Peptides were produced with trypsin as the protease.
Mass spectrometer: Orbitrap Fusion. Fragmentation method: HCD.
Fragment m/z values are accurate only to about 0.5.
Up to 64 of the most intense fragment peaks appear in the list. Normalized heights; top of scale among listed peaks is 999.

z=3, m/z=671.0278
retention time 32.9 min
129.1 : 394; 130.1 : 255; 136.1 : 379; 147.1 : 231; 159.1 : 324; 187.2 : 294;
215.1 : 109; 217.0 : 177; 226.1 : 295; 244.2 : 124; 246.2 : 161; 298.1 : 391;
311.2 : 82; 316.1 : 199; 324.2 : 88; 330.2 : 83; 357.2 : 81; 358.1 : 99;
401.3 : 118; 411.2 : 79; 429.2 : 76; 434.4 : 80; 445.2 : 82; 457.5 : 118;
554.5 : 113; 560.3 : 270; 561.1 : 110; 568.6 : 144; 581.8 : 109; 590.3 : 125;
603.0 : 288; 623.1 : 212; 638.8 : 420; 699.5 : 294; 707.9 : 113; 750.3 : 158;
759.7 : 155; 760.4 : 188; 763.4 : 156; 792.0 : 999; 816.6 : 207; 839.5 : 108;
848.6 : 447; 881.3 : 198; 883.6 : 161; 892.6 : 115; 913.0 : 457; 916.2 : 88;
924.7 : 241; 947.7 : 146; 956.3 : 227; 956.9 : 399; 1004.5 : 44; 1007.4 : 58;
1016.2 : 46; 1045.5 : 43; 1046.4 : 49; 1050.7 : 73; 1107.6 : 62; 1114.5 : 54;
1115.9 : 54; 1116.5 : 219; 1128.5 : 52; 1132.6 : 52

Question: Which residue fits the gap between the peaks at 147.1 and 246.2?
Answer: The gap comes to 99.1. The residue that fits is valine (V), residue mass 99.1.

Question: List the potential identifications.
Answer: VSELGQGAHVEREIM[+15.9949]LVK [99%]

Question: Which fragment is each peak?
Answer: y1-H2O 129.1 | y1 147.1 | a2 159.1 | b2 187.2 | y2 246.2 | b3-H2O 298.1 | b3 316.1 | a4 401.3 | b4-H2O 411.2 | b4 429.2 | b11++ 554.5 | y12++ 699.5 | y13++ 763.4 | y14++ 792.0 | y15++ 848.6 | b16++ 883.6 | y16++ 913.0 | y17++ 956.9 | b11 1107.6 | y9 1132.6

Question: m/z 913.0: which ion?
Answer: m/z: 913.0 | Ion: y16++ | Description: the last 16 residues (ELGQGAHVEREIMLVK), charge 2+

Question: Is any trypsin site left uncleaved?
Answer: 1; cleavage was missed after R12.

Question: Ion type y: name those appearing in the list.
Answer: y1, y2, y9, y12, y13, y14, y15, y16 and y17.

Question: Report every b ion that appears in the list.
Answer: b2, b3, b4, b11 and b16.